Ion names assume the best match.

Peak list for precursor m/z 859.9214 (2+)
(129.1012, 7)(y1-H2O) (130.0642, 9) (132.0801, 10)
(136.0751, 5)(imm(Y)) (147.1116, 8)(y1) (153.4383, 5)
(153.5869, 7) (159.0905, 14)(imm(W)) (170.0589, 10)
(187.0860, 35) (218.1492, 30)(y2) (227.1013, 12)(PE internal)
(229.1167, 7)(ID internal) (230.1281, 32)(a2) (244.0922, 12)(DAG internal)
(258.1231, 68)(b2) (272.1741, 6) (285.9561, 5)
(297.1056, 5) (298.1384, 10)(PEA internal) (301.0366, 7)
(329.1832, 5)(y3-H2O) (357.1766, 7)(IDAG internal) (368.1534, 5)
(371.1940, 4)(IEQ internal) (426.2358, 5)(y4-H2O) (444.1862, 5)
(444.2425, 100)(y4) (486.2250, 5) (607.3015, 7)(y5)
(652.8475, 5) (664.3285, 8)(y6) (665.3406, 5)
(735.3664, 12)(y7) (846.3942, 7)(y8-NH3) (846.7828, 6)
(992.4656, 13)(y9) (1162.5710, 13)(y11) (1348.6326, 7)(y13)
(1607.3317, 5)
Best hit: AWIDAGIEQAGYPEAK
Estimated probability: 0.98
Modifications: none; Elemental formula: C78H115N19O25; Theoretical neutral mass: 1717.8312 Da; Precursor error: -1.7 ppm; Matched intensity: 74%; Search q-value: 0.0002; Protein match: D-alanine aminotransferase (dat, A0A0K2GIU1); Species: Nitrospira moscoviensis; Measured neutral mass: 1717.828 Da

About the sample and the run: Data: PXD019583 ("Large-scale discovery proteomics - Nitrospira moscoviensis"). Sampled organism(s): Nitrospira moscoviensis. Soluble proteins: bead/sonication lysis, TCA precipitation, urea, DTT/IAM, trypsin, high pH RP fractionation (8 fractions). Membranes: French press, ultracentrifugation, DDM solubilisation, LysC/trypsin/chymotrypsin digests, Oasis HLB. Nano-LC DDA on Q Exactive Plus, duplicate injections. Sample details: run type: fraction series; strain: M-1; genome: NZ_CP011801.1; material: cells; medium: NOB mineral salts medium with nitrite; setting: membrane bioreactor, steady state; extract: soluble protein fraction, high pH reversed-phase fractionated; fraction: high pH fraction 3. Protein digestion was performed with trypsin.